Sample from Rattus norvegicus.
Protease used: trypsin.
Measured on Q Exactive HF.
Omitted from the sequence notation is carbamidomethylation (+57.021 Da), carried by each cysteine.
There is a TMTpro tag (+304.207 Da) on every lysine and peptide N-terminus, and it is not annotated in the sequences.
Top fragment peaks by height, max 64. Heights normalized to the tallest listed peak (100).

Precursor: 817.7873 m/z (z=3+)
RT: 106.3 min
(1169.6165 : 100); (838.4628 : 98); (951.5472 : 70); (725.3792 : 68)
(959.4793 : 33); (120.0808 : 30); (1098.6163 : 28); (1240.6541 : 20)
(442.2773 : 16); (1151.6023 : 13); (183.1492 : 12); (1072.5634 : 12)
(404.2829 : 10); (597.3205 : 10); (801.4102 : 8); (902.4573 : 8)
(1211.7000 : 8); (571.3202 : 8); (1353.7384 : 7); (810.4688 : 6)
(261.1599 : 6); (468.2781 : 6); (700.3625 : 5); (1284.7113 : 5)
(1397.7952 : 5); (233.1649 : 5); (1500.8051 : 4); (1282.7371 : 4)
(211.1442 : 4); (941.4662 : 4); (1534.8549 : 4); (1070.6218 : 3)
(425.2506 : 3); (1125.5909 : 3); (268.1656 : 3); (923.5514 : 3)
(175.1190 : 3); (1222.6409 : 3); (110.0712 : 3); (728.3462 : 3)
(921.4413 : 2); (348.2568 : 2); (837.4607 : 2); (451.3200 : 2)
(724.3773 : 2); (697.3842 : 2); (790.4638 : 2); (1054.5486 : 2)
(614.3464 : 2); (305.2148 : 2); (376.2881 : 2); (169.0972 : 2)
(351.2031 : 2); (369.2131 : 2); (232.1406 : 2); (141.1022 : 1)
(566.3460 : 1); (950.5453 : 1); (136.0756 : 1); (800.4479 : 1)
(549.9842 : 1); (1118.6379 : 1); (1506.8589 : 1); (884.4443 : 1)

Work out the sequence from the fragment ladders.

The uncharged mass of the precursor at m/z 817.7873 (3+) is 2450.340 Da.

Stepping through the y ions from the C-terminus, beginning from water plus a proton (19.018):
y1 175.1190: +156.1012 = R
y2 232.1406: +57.0216 = G
y4 442.2773: +210.1367 = a mass that would fit L/I + P
y5 571.3202: +129.0429 = E
y6 700.3625: +129.0423 = E
y7 801.4102: +101.0477 = T
y8 902.4573: +101.0471 = T
y9 959.4793: +57.0220 = G
y10 1072.5634: +113.0841 = L/I
y11 1169.6165: +97.0531 = P
y12 1240.6541: +71.0376 = A
y13 1353.7384: +113.0843 = L/I
y14 1500.8051: +147.0667 = F
Subtract the last y ion from the whole peptide (MH+): 950.54 = a gap, left open

b ions: N-terminus first, starting mass one proton (1.007):
b1 468.2781: +467.2708 = Y with the terminal +304.21
b2 597.3205: +129.0424 = E
b3 725.3792: +128.0587 = Q
b4 838.4628: +113.0836 = L/I
b5 951.5472: +113.0844 = L/I
b6 1098.6163: +147.0691 = F
b7 1211.7000: +113.0837 = L/I
b8 1282.7371: +71.0371 = A

That gives YEQLLFLAPLGTTEE(210.1367 Da)GR; these steps do not settle the rest. Leu and Ile weigh the same, so both are written L.

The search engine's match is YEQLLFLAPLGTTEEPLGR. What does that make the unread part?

The gap of 210.1367 is PL, calculated 210.137.
Whole peptide: calculated 2450.338 Da, measured 2450.340.

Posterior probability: 99%
Assigned peaks: y1 = 175.1190, y2 = 232.1406, y4 = 442.2773, y5 = 571.3202, y6 = 700.3625, y7 = 801.4102, y8 = 902.4573, y9 = 959.4793, y10 = 1072.5634, y11 = 1169.6165, y12 = 1240.6541, y13 = 1353.7384, y14 = 1500.8051, b1 = 468.2781, b2 = 597.3205, b3 = 725.3792, b4 = 838.4628, b5 = 951.5472, b6 = 1098.6163, b7 = 1211.7000, b8 = 1282.7371, y4-NH3 = 425.2506, y8-H2O = 884.4443, y9-H2O = 941.4662, y10-H2O = 1054.5486, y11-H2O = 1151.6023, y12-H2O = 1222.6409, a3 = 697.3842, a4 = 810.4688, a5 = 923.5514, a6 = 1070.6218, AP-CO internal = 141.1022, AP internal = 169.0972, PL-CO internal = 183.1492, PL internal = 211.1442, LF-CO internal = 233.1649, LF internal = 261.1599, PLG internal = 268.1656, PLGT internal = 369.2131, immonium F = 120.0808, immonium Y = 136.0756, intact tag = 305.2148